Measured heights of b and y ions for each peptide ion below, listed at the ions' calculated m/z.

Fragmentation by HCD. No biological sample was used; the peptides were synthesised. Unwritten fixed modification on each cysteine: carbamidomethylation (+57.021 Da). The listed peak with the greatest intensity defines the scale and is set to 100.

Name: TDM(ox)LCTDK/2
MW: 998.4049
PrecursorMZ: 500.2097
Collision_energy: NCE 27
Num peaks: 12
147.113 17 y1
217.082 65 b2
262.140 23 y2
363.187 29 y3
364.117 30 b3
392.172 22 y6 2+
449.686 23 y7 2+
477.201 10 b4
523.218 70 y4
636.302 58 y5
783.338 100 y6
898.365 60 y7

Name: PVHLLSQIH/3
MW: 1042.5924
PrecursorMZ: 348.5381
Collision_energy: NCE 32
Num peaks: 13
156.077 100 y1
167.597 5 b3 2+
197.128 7 b2
224.139 3 b4 2+
269.161 22 y2
334.187 64 b3
397.219 3 y3
424.243 6 y7 2+
447.271 14 b4
484.251 24 y4
560.355 3 b5
597.336 7 y5
710.420 3 y6

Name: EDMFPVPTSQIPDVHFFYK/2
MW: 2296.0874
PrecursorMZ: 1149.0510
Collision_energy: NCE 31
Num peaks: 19
147.113 9 y1
245.077 72 b2
310.176 7 y2
376.117 75 b3
457.245 13 y3
523.186 14 b4
604.313 13 y4
620.238 22 b5
719.307 11 b6
741.372 24 y5
789.901 55 y13 2+
840.440 22 y6
1052.520 100 y8
1165.604 15 y9
1293.663 7 y10
1380.695 15 y11
1481.742 7 y12
1578.795 82 y13
1774.916 20 y15

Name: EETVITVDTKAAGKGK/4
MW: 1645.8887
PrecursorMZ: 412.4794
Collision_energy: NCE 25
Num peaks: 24
147.113 13 y1
204.134 5 y2
254.161 4 y8 3+
259.092 3 b2
325.526 6 y10 3+
330.214 4 y7 2+
332.229 1 y3
359.208 11 y11 3+
360.140 9 b3
380.737 30 y8 2+
396.903 13 y12 3+
438.251 67 y9 2+
459.209 12 b4
460.288 6 y5
487.785 63 y10 2+
531.325 18 y6
538.309 100 y11 2+
572.293 5 b5
594.851 35 y12 2+
644.385 2 y13 2+
659.420 5 y7
673.340 2 b6
760.468 4 y8
875.495 9 y9

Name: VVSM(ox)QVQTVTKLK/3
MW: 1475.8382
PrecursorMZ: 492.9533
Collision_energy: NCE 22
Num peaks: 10
199.144 13 b2
489.340 3 y4
522.824 1 y9 2+
561.270 2 b5
588.408 2 y5
596.342 3 y10 2+
639.858 100 y11 2+
660.339 1 b6
689.392 15 y12 2+
817.514 2 y7